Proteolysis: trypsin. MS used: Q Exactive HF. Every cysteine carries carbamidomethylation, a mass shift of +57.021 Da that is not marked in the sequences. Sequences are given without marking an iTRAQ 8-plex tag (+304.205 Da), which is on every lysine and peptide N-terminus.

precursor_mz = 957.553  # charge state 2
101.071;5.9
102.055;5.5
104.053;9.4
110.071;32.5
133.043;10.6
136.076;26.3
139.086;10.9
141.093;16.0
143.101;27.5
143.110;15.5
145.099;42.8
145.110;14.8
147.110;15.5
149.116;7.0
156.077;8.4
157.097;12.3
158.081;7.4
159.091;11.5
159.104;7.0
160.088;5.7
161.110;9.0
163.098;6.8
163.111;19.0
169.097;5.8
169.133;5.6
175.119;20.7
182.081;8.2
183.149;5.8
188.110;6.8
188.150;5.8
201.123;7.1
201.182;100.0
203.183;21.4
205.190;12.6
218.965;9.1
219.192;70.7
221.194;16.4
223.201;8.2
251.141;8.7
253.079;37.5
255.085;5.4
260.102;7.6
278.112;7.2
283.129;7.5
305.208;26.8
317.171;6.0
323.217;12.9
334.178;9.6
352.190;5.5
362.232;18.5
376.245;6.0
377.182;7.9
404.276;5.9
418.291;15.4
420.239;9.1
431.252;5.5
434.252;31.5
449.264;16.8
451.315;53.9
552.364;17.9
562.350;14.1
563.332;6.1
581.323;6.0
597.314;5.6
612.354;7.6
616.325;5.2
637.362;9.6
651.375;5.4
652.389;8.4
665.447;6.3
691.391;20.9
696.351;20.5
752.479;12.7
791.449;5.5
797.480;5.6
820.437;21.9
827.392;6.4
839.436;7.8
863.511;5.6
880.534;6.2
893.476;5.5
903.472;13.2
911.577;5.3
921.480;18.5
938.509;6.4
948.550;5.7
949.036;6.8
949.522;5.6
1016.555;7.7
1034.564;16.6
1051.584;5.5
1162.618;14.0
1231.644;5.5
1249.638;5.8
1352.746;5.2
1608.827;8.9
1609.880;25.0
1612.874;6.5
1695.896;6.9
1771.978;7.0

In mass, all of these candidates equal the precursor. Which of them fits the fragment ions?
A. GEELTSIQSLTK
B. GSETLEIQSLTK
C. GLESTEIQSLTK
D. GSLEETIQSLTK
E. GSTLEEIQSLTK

D, that is, GSLEETIQSLTK. A count of matched b and y ions gives 10 for A, 11 for B, 12 for C, 16 for D and 11 for E.

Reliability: 99%
Annotation: y1 +K (451.32), y2 +T (552.36), y3 +L (665.45), y4 +S (752.48), y5 +Q (880.53), y8++ +ETI (612.35), y9 +E (1352.75), b1 +G (362.23), b2 +S (449.26), b3 +L (562.35), b4 +E (691.39), b5 +E (820.44), b6 +T (921.48), b7 +I (1034.56), b8 +Q (1162.62), b9 +S (1249.64), y5-NH3 (863.51), b2-H2O (431.25), b6-H2O (903.47), b7-H2O (1016.56), b9-H2O (1231.64), parent-H2O++ (948.55), parent-NH3++ (949.04), imm Q (101.07), imm E (102.06)